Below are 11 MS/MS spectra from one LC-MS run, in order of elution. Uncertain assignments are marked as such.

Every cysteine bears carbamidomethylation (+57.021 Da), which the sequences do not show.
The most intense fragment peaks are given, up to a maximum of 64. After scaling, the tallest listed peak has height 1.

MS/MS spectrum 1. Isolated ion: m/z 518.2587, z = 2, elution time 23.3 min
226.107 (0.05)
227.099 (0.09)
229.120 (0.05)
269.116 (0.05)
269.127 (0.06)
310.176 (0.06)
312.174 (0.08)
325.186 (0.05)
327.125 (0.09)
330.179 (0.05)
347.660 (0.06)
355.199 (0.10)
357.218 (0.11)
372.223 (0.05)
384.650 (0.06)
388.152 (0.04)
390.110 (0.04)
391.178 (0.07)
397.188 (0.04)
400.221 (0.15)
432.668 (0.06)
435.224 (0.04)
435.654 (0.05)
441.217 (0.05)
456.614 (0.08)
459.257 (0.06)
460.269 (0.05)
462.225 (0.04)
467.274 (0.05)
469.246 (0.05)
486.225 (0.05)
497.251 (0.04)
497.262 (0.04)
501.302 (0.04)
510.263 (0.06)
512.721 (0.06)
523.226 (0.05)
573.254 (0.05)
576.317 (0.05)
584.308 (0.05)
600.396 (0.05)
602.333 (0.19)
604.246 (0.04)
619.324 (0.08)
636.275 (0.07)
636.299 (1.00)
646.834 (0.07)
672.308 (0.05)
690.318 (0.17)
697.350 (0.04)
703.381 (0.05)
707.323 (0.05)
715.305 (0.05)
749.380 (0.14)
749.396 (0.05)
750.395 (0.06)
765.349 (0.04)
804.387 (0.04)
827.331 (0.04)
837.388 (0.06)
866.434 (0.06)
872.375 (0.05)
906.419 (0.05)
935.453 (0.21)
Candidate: [+43.0058]-DKIPNDYK
Est. probability: 85%
Matched intensity: 32% | Order taken from the database: D1-K2, N5-D6, Y7-K8
Annotation:
ion	m/z
b2-H2O	269.13
y2	310.18
internal IPN	325.19
a3	372.22
b3	400.22
b4	497.26
y5	636.30
y6	749.38
b7-NH3	872.38

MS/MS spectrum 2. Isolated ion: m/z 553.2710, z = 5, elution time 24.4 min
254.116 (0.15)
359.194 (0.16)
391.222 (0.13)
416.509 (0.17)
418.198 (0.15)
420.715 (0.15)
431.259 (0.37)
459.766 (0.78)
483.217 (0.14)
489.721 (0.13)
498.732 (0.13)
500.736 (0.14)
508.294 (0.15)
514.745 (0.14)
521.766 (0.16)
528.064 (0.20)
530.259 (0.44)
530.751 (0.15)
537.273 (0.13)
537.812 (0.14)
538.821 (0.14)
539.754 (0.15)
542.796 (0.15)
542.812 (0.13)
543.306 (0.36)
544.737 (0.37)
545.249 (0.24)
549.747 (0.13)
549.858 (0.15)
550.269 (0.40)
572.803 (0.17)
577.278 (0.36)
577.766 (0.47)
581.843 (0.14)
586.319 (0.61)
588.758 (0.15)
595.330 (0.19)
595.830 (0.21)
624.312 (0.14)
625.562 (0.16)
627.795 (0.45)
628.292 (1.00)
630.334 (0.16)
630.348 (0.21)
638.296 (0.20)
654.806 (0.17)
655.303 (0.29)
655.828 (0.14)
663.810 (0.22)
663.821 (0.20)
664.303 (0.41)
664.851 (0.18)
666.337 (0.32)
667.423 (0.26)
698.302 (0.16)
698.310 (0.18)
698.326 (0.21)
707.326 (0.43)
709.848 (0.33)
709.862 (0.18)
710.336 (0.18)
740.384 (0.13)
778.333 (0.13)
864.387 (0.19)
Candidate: RVLGQLHGGPSSCSATGTN[+0.9840]RSDQYGR
Est. probability: 75%
Other candidates: RVLGQLHGGPSSCSATGTNRSDQ[+0.9840]YGR 10%
Annotation for the first candidate:
ion	m/z
b8++	431.26
b9++	459.77
y8-H2O++	489.72
y8++	498.73
b10++	508.29
b11-H2O++	542.81
y10++	577.77
b12-H2O++	586.32
b12++	595.33
b12++ iso1	595.83
y11++	628.29
y5	638.30
y12-H2O++	654.81
y12-NH3++	655.30
y12++	663.81
b13-H2O++	666.34
b6	667.42
y13-H2O++	698.33
y13++	707.33
b14-H2O++	709.86
y14-H2O++	778.33

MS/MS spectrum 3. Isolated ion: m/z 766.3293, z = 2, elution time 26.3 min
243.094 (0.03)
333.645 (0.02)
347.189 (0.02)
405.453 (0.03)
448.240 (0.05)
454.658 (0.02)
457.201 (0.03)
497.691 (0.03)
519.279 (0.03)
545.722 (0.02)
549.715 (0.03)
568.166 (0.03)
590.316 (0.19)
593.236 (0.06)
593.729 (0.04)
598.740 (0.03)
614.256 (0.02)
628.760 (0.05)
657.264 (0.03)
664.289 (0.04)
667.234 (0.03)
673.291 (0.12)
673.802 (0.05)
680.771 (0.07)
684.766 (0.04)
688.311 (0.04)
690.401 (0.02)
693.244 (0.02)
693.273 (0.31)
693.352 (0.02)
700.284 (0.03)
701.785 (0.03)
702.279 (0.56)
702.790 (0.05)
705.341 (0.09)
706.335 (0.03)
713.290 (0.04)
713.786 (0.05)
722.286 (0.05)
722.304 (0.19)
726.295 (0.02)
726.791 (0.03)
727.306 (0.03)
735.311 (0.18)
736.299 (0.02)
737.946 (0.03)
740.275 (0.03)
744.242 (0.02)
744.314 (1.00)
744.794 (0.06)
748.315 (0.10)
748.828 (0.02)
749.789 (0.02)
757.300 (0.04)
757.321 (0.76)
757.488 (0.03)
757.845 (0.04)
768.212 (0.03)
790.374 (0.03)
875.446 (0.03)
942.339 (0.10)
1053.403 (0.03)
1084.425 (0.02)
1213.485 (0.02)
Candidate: GETTTEAVDAATAEK plus a calcium ion in place of two protons (+37.947 Da), site not determined
Est. probability: 40%
Annotation:
ion	m/z
y3	347.19
y4	448.24
y5	519.28
y6	590.32
y7-NH3	688.31
y7	705.34
precursor-H2O++	757.32
y9	875.45
b9	942.34
b11	1084.43

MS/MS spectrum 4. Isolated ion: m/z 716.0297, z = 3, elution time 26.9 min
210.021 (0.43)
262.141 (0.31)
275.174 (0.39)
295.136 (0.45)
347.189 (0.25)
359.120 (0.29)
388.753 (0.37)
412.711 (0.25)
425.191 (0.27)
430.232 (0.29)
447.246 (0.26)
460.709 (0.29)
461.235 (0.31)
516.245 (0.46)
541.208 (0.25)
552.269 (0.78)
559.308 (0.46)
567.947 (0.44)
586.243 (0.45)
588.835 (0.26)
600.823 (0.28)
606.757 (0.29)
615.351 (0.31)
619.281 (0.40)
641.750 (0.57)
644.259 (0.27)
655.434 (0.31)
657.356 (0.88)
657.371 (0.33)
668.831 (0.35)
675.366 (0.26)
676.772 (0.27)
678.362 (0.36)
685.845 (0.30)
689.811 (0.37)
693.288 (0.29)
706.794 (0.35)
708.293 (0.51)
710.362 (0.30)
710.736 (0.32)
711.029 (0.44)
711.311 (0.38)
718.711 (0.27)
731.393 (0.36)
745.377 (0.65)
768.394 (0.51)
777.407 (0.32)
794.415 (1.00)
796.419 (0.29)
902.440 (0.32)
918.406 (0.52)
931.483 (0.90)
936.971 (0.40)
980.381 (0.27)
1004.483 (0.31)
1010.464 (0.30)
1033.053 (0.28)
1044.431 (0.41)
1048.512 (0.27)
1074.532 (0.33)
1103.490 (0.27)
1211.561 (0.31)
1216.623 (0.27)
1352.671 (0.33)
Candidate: none found

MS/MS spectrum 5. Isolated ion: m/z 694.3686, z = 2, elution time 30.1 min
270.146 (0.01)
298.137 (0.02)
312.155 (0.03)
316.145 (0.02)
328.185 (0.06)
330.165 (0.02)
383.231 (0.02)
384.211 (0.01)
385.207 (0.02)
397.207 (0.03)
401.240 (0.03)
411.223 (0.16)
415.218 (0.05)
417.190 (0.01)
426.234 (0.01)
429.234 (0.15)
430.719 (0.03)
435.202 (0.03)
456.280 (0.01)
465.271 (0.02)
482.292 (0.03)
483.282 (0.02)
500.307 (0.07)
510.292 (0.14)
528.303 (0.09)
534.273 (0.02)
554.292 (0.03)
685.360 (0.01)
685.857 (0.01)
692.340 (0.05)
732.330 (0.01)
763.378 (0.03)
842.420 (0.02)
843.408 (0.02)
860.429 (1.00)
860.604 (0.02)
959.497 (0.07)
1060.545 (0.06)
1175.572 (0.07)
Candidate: unidentified

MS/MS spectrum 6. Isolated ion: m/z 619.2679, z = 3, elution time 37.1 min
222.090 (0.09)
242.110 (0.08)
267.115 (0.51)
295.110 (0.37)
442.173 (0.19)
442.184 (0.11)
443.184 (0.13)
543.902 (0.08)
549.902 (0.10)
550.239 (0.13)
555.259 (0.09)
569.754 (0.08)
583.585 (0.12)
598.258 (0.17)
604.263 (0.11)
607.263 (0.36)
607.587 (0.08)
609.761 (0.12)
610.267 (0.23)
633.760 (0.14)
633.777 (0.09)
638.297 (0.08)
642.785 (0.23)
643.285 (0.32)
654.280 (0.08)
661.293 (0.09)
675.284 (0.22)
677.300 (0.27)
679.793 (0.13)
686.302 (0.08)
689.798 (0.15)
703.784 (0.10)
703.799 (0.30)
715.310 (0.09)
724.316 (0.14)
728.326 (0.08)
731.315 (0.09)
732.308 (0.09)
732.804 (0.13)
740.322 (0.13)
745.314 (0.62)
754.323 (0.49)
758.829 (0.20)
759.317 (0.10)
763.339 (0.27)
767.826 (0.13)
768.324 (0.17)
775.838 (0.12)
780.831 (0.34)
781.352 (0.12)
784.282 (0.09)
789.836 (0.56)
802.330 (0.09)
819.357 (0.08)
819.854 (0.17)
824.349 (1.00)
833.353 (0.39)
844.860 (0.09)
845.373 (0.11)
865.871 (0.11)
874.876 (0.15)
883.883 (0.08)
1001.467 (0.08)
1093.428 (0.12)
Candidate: MYFLTAHHCGMGTASTA
Est. probability: 99%
Matched intensity: 50% | Order taken from the database: M1-Y2, T5-H8, C9-G10
Annotation:
ion	m/z
a2	267.12
b2	295.11
b3	442.18
b4	555.26
b10++	609.76
b5-H2O	638.30
b11++	675.28
y8-H2O	677.30
b12++	703.80
b13-H2O++	745.31
b13++	754.32
b14-H2O++	780.83
y15++	781.35
b14++	789.84
b15-H2O++	824.35
b15++	833.35
b16-H2O++	874.88
b16++	883.88
b8	1001.47

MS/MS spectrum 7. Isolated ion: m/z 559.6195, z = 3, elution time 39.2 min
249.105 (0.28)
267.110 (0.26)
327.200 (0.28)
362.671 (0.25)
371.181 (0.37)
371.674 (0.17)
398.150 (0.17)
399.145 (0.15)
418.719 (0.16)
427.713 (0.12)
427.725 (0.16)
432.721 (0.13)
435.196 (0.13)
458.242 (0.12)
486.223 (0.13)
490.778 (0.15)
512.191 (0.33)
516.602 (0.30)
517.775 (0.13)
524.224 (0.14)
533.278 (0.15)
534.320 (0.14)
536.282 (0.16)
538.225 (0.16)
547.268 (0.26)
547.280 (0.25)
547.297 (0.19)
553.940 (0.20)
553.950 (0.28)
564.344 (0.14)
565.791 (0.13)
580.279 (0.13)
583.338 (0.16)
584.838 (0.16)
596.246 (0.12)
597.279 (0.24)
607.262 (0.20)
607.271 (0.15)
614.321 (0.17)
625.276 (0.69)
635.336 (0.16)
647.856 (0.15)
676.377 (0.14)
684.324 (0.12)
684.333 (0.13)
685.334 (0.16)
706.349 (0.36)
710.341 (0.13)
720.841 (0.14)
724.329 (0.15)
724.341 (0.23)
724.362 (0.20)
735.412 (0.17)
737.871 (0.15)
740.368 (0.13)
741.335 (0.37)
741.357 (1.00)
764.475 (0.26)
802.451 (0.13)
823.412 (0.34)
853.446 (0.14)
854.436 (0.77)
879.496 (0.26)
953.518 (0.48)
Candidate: EHMNLVVIGHIDN[+0.9840]GK
Est. probability: 90%
Matched intensity: 51% | Order taken from the database: I11-K15
Annotation:
ion	m/z
b2	267.11
b6++	362.67
y7++	371.18
b3	398.15
y8-H2O++	418.72
y8++	427.73
internal MNLV	458.24
b4	512.19
y14+++	516.60
y10-H2O++	517.78
y5	547.27
precursor-NH3+++	553.94
b10++	565.79
y11++	583.34
a5	597.28
b5-H2O	607.26
b5	625.28
y6	684.33
y7-NH3	724.33
b6	724.34
y7	741.36
b7	823.41
y8	854.44
y9	953.52

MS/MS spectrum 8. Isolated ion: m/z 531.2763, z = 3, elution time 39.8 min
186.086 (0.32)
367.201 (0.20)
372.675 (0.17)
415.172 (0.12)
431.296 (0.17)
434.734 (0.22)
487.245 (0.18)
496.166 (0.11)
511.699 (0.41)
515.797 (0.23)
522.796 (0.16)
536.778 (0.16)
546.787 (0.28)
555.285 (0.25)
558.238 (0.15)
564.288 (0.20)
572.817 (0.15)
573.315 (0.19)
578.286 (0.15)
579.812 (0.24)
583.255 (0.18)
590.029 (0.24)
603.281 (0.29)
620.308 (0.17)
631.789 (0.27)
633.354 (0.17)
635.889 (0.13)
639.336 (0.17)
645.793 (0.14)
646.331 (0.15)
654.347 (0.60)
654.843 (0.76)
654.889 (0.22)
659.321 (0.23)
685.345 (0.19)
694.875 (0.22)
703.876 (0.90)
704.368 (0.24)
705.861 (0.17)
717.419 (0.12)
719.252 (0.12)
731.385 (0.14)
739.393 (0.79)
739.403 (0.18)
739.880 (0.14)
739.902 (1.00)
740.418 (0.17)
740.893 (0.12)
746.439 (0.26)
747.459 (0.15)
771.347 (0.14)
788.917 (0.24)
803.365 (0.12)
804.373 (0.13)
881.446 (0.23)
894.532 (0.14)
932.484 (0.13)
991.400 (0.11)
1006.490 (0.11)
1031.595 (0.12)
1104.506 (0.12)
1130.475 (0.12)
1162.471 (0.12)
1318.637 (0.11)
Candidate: [+43.0058]-AAVYNHFISDGVKK
Est. probability: 80%
Annotation:
ion	m/z
b2	186.09
internal YNH	415.17
y4	431.30
y9++	515.80
y10-NH3++	564.29
y10++	572.82
y10++ iso1	573.32
y6	633.35
y11++	654.35
y11++ iso1	654.84
b12++	659.32
y12-H2O++	694.88
y12++	703.88
y13++	739.39
y13++ iso1	739.90
y7	746.44

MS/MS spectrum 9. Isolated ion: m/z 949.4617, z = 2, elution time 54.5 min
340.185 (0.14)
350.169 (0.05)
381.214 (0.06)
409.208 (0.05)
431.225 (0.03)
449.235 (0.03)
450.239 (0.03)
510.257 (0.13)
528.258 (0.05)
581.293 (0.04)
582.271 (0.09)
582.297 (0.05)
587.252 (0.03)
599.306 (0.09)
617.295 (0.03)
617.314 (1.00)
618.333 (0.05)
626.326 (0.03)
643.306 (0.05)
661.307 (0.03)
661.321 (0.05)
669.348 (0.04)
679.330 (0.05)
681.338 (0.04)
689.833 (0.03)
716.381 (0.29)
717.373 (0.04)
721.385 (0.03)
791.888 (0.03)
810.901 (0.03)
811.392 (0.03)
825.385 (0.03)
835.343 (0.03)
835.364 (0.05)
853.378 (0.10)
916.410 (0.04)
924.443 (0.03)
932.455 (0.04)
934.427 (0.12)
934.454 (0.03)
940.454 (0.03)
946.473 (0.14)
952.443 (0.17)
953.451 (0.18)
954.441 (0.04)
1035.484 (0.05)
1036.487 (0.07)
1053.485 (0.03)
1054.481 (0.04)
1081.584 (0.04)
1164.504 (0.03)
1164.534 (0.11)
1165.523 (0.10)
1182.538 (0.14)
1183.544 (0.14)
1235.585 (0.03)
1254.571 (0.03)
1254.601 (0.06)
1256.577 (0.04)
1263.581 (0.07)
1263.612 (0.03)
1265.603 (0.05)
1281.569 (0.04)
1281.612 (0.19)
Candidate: DLVDSISDAGATAVFCQK picked at isotope +1
Est. probability: 65%
Annotation:
ion	m/z
y4	582.27
y5	681.34
b9	916.41
y8	924.44
precursor-NH3++	940.45
y10-NH3	1035.48
y10-NH3 iso1	1036.49
y12	1254.57

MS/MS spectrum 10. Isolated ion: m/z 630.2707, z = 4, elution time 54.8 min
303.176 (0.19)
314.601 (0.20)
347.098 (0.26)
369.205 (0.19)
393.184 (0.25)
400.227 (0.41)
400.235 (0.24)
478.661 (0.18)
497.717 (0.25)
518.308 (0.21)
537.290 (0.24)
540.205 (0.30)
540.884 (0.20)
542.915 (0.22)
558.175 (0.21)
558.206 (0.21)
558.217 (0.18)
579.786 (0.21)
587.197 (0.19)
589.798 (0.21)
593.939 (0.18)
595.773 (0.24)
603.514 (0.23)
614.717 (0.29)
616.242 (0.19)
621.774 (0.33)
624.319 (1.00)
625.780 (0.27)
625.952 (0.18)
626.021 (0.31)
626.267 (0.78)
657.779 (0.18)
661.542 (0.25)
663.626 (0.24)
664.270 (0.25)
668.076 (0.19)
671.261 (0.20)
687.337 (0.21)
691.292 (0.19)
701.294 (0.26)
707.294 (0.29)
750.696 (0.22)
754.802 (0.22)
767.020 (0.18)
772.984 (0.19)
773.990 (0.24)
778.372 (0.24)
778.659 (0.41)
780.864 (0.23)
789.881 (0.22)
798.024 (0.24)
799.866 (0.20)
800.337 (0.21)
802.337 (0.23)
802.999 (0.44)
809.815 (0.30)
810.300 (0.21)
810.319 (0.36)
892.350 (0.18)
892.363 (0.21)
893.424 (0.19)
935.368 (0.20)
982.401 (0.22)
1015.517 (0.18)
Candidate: IACDAMGINEDIYNYLSHPQR and a calcium ion in place of two protons (+37.947 Da), position not fixed by the fragments
Est. probability: 40%
Annotation:
ion	m/z
y2	303.18
y6++	369.21
y3	400.23
y4	537.29
y5	624.32
precursor-H2O++++	625.78
precursor-NH3++++	626.02
precursor-NH3++++ iso1	626.27
y19+++	778.66
y20+++	802.34

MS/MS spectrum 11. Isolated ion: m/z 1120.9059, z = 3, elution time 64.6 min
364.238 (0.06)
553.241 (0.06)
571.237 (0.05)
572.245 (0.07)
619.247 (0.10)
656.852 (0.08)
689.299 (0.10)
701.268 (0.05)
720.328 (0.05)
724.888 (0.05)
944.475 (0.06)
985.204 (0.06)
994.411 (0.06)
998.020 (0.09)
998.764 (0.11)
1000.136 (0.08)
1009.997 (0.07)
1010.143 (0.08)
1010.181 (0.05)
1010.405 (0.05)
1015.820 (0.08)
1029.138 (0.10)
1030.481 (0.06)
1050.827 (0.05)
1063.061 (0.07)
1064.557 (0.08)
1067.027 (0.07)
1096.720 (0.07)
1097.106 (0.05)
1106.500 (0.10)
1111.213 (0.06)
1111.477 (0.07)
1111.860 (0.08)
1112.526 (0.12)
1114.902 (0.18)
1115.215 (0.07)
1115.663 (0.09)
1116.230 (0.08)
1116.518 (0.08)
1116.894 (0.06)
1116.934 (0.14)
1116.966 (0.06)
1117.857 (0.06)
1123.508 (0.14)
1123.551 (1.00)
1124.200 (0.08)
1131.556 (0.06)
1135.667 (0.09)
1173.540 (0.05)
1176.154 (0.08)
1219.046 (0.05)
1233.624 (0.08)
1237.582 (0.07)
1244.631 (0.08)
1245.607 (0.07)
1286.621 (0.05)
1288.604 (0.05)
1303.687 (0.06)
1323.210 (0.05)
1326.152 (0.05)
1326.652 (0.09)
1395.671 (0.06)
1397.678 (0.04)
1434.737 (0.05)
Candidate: EQQNAFYEILHLPNLTEEQRN[+0.9840]GFIQSLK
Est. probability: 25%
Other candidates: EQQNAFYEILHLPN[+0.9840]LTEEQRNGFIQSLK 10%
Annotation for the first candidate:
ion	m/z
b5-H2O	553.24
b5	571.24
b8	1010.41
y18++	1063.06
b9-NH3	1106.50
precursor-H2O+++	1114.90
precursor-NH3+++	1115.22
b9	1123.51
y20++	1176.15
y11-NH3	1303.69

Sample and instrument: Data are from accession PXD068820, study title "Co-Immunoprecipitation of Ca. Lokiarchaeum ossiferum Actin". The sample material stems from Candidatus Lokiarchaeum ossiferum. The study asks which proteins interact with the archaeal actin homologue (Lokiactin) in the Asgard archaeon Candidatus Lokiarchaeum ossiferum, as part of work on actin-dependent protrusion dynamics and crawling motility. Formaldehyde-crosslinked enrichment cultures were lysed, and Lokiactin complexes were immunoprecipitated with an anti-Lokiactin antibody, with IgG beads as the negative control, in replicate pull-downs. Protease used: trypsin. Instrument of acquisition: timsTOF HT.